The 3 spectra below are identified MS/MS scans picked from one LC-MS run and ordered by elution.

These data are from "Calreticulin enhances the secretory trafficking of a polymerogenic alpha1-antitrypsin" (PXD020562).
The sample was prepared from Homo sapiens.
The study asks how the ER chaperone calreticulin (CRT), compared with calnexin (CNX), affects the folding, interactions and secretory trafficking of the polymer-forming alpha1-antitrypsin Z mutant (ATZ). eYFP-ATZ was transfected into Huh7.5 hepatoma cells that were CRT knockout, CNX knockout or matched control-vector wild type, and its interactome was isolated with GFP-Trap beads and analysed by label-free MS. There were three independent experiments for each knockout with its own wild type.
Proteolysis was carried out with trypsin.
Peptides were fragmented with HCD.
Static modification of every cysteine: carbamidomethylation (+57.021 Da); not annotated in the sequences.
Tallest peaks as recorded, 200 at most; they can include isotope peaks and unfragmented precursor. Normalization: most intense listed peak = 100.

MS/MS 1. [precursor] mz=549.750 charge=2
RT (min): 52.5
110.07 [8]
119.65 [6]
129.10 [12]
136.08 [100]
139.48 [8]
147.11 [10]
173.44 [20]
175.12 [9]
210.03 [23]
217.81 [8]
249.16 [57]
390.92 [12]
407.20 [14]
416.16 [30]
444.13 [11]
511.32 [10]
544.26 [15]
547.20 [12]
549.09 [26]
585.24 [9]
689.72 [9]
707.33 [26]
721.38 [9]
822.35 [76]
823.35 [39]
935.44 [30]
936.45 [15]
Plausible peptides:
1) YLDYHMEK (0.99)
PTMs: none; Theoretical neutral mass: 1097.4852 Da; Share of listed intensity explained: 73%; Bonds covered: 6 of 7; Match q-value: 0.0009; Taxon: Homo sapiens; Order taken from the database: M6-E7
Peak assignments: 147.11 is y1, 407.20 is y3, 544.26 is y4, 707.33 is y5, 822.35 is y6, 935.44 is y7, 129.10 is y1-H2O, 249.16 is a2, 416.16 is int(DYH), 547.20 is int(DYHM), 110.07 is H immonium, 136.08 is Y immonium, 823.35 is y6 M+1, 936.45 is y7 M+1

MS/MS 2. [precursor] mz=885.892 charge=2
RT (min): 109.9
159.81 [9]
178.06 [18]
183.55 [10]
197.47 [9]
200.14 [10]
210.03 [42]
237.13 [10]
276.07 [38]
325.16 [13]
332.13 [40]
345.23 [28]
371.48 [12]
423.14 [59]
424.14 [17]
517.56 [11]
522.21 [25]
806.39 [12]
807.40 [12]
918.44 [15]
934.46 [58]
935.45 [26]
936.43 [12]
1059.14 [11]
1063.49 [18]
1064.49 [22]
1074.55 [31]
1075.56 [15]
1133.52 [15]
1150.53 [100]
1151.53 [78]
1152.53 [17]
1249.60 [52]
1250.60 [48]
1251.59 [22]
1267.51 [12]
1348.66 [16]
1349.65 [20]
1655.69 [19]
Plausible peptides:
1) DCFVVSEGANTMDIGR (0.99)
PTMs: only the fixed ones; Theoretical neutral mass: 1769.7713 Da; Share of listed intensity explained: 65%; Bonds covered: 8 of 15; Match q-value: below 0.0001; Taxon: Homo sapiens; Order taken from the database: D1-C2, G8-A9, N10-D13, I14-R16
Peak assignments: 345.23 is y3, 806.39 is y7, 934.46 is y9, 1063.49 is y10, 1150.53 is y11, 1249.60 is y12, 1348.66 is y13, 276.07 is b2, 423.14 is b3, 522.21 is b4, 1133.52 is y11-NH3, 424.14 is b3 M+1, 807.40 is y7 M+1, 935.45 is y9 M+1, 1064.49 is y10 M+1, 1151.53 is y11 M+1, 1152.53 is y11 M+2, 1250.60 is y12 M+1

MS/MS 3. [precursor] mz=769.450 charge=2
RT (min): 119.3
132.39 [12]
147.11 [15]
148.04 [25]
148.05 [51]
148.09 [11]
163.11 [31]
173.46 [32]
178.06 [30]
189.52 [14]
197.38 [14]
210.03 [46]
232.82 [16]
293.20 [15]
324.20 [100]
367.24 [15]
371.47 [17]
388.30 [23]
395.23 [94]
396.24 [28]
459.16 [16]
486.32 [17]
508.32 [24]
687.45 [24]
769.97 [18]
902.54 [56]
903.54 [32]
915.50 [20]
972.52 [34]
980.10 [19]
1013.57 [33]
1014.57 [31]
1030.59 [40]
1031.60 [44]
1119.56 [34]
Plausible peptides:
1) (pyro)-QLVALLKDEERLK (0.90)
PTMs: cyclisation to pyroglutamate on the N-terminus; Theoretical neutral mass: 1536.8875 Da; Share of listed intensity explained: 38%; Bonds covered: 4 of 12; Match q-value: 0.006; Taxon: Homo sapiens; Order taken from the database: Q1-V3, L6-L12
Peak assignments: 147.11 is y1, 1030.59 is y8, 324.20 is b3, 395.23 is b4, 508.32 is b5, 1013.57 is y8-NH3, 367.24 is a4, 396.24 is b4 M+1, 1031.60 is y8 M+1